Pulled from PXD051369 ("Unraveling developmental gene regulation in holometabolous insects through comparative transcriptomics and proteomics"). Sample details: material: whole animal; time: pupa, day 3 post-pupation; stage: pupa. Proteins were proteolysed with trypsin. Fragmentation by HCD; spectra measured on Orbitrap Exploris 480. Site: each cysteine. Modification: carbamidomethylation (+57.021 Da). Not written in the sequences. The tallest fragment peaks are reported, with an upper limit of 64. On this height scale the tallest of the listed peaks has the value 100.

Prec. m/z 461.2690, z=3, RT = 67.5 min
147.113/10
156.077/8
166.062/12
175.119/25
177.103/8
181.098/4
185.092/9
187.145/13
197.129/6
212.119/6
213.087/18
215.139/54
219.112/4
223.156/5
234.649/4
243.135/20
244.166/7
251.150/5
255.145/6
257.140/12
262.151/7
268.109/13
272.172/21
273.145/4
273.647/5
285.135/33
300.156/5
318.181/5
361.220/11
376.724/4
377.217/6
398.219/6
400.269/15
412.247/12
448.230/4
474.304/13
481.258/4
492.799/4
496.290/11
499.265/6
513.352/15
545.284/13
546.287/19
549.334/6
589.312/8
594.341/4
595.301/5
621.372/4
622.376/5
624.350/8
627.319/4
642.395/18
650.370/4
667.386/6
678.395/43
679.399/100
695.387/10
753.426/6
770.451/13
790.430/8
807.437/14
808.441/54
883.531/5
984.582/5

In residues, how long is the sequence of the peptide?
A total of 11 residues.

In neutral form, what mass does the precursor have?
(m/z − 1.00728) × 3 = 1380.785 Da.

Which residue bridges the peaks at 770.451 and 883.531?
The step is 113.080; leucine or isoleucine (L/I) has residue mass 113.084 and matches it.

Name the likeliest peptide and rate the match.
FHLTLQEIKPR [high]

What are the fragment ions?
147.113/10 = ?
156.077/8 = ?
166.062/12 = ?
175.119/25 = y1
177.103/8 = ?
181.098/4 = ?
185.092/9 = ?
187.145/13 = ?
197.129/6 = ?
212.119/6 = ?
213.087/18 = ?
215.139/54 = ?
219.112/4 = ?
223.156/5 = ?
234.649/4 = ?
243.135/20 = ?
244.166/7 = ?
251.150/5 = ?
255.145/6 = y2-NH3
257.140/12 = a2
262.151/7 = ?
268.109/13 = ?
272.172/21 = y2
273.145/4 = ?
273.647/5 = ?
285.135/33 = b2
300.156/5 = ?
318.181/5 = ?
361.220/11 = ?
376.724/4 = y6-H2O^2+
377.217/6 = y6-NH3^2+
398.219/6 = b3
400.269/15 = y3
412.247/12 = y10^3+
448.230/4 = ?
474.304/13 = ?
481.258/4 = b4-H2O
492.799/4 = y8^2+
496.290/11 = ?
499.265/6 = b4
513.352/15 = y4
545.284/13 = ?
546.287/19 = ?
549.334/6 = y9^2+
589.312/8 = ?
594.341/4 = b5-H2O
595.301/5 = ?
621.372/4 = ?
622.376/5 = ?
624.350/8 = ?
627.319/4 = ?
642.395/18 = y5
650.370/4 = ?
667.386/6 = ?
678.395/43 = ?
679.399/100 = ?
695.387/10 = ?
753.426/6 = y6-NH3
770.451/13 = y6
790.430/8 = ?
807.437/14 = ?
808.441/54 = ?
883.531/5 = y7
984.582/5 = y8
Likely co-fragmented peptide: IEGFIVSR [z=2] - 243.135 [b2]; 262.151 [y2]; 300.156 [b3]; 361.220 [y3]; 474.304 [y4]; 621.372 [y5]; 678.395 [y6]; 807.437 [y7]